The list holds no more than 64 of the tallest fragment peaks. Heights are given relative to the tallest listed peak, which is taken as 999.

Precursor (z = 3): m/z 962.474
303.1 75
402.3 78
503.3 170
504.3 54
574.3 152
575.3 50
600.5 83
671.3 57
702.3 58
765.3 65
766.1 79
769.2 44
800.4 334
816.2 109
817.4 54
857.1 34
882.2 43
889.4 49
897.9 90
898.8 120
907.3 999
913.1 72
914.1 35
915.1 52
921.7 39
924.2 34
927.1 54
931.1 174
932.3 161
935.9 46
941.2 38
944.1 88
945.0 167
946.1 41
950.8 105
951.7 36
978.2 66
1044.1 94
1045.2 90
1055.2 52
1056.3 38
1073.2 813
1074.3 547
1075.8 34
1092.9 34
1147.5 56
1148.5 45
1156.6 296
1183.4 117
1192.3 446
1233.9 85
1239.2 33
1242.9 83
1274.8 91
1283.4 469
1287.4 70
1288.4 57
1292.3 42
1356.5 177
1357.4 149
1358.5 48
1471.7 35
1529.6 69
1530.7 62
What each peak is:
303.1: y2 +QR
402.3: y3 +V
503.3: y4 +T
574.3: y5 +A
702.3: y6 +Q
816.2: y7 +N
931.1: y8 +D
1044.1: y9 +L
1287.4: y11 +DQ
1529.6: y13 +NQ
765.3: y13^2
907.3: y16^2 +PSV
671.3: b4
944.1: b7 +EGS
1073.2: b8 +E
1356.5: b11 +PSV
1156.6: b19^2
1192.3: b20^2 +A
1242.9: b21^2 +T
897.9: y16-H2O^2
1147.5: b19-H2O^2
1283.4: b22-H2O^2
1183.4: b20-H2O^2 or b20-NH3^2
1233.9: b21-H2O^2 or b21-NH3^2
504.3: y4 13C
575.3: y5 13C
817.4: y7 13C
1074.3: b8 13C
1288.4: y11 13C
1357.4: b11 13C
1530.7: y13 13C
First choice: [TMT6plex]-ELQAEGSEPSVNQDQLDNQATVQR
Estimated confidence: near certain
Modified residues: a TMT 6/10/11-plex tag on the N-terminus
Calculated mass: 2884.4002 Da
Backbone bonds with an ion: 13 of 23
Protein: Guanine nucleotide exchange factor DBS (MCF2L, O15068)
Protein positions: 301-324
Neutral mass: 2884.400 Da
Residues whose order the peaks leave open: E1-A4, E5-S7, P9-V11, N12-Q13, D14-Q15, Q23-R24

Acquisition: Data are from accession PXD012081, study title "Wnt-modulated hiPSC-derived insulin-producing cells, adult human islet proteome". Sampled organism(s): Homo sapiens. Experimental condition: run type: fraction series; material: hiPSC-derived pancreatic endocrine cells and adult pancreatic islets (mixed in TMT pool); extract: basic pH reversed-phase peptide fraction. The digestion used trypsin. Run on Orbitrap Fusion, fragmented with CID. MS2 resolution: low (0.5 m/z tolerance).